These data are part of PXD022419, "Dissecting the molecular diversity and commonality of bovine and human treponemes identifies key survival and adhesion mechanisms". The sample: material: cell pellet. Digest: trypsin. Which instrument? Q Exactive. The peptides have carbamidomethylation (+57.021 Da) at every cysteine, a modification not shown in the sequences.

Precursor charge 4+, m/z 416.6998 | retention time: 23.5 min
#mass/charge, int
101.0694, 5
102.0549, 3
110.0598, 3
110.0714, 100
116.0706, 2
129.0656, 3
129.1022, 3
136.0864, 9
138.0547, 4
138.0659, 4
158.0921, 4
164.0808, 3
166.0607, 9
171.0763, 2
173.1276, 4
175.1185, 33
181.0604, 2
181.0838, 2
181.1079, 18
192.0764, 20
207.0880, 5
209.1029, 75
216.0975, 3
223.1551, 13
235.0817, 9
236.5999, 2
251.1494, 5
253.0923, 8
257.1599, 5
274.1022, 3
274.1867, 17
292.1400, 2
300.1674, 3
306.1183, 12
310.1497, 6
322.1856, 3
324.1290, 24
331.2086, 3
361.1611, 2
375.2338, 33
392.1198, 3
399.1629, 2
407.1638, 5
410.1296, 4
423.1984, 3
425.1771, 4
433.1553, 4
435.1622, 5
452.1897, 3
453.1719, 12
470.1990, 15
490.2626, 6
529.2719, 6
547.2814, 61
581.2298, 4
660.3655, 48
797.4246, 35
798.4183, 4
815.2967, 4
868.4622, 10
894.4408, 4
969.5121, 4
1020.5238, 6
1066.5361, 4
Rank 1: AHDEQNTAHIGDTVR [firm]
Modifications: none; Elemental formula: C67H106N24O26; Theoretical neutral mass: 1662.7710 Da; Precursor error: -0.5 ppm; Explained intensity: 79%; Bond coverage: 13 of 14; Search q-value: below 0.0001; Measured neutral mass: 1662.770 Da
Fragment annotation:
imm. H: 110.0714
b2: 209.1029
y5: 547.2814
y6: 660.3655
y7: 797.4246
y3: 375.2338
y1: 175.1185
b3: 324.1290
a2: 181.1079
y2: 274.1867
int(HI-CO): 223.1551
b4: 453.1719
b3-H2O: 306.1183
y8: 868.4622
int(HD): 253.0923
int(TAH): 310.1497
y4: 490.2626
y5-H2O: 529.2719
b4-H2O: 435.1622
imm. Q: 101.0694
int(HI): 251.1494
y2-NH3: 257.1599
y1-NH3: 158.0921
b5: 581.2298
y9: 969.5121
b8-H2O^2+: 425.1771
imm. E: 102.0549
int(HIGD): 423.1984
int(NT): 216.0975
int(AHI): 322.1856
int(GDT): 274.1022
int(TAH-H2O): 292.1400